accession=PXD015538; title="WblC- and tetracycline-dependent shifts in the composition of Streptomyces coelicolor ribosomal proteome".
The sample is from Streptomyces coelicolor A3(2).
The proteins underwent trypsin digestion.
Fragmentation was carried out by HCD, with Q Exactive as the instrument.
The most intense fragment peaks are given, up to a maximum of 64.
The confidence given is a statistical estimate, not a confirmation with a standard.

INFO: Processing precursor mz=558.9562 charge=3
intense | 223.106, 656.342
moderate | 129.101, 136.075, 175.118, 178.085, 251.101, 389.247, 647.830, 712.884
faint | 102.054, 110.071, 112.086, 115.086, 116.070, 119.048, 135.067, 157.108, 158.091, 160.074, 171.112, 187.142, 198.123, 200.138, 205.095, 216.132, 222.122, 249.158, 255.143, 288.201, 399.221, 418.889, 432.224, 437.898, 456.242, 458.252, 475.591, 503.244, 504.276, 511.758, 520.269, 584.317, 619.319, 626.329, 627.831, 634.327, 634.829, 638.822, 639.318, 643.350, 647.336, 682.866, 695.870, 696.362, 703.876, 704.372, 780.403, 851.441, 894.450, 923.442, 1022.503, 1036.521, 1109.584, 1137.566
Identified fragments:
175.118  y1 +R
288.201  y2 +L
389.247  y3 +T
504.276  y4 +D
399.221  y6²⁺ +HR
456.242  y7²⁺ +N
520.269  y8²⁺ +Q
584.317  y9²⁺ +K
627.831  y10²⁺ +S
656.342  y11²⁺ +G
437.898  y11³⁺
712.884  y12²⁺ +I
475.591  y12³⁺
251.101  b2 +SY
157.108  y1-H2O
158.091  y1-NH3
643.350  y5-NH3
780.403  y6-NH3
894.450  y7-NH3
1022.503  y8-NH3
511.758  y8-NH3²⁺
619.319  y10-NH3²⁺
647.336  y11-H2O²⁺
647.830  y11-NH3²⁺
703.876  y12-H2O²⁺
704.372  y12-NH3²⁺
223.106  a2
171.112  int(IG)
198.123  int(SK-H2O)
216.132  int(SK)
110.071  Imm-H
112.086  Imm-R-NH3
136.075  Imm-Y
Potential peptides: {"SYIGSKQNHRDTLR": 0.99}
Modifications: none; Chemical formula: C70H115N25O23; Protein: Large ribosomal subunit protein uL30 (rpmD, P46789); Organism: Streptomyces coelicolor; Observed mass: 1673.847 Da; Order not fixed by the main ion series: S1-Y2, H9-R10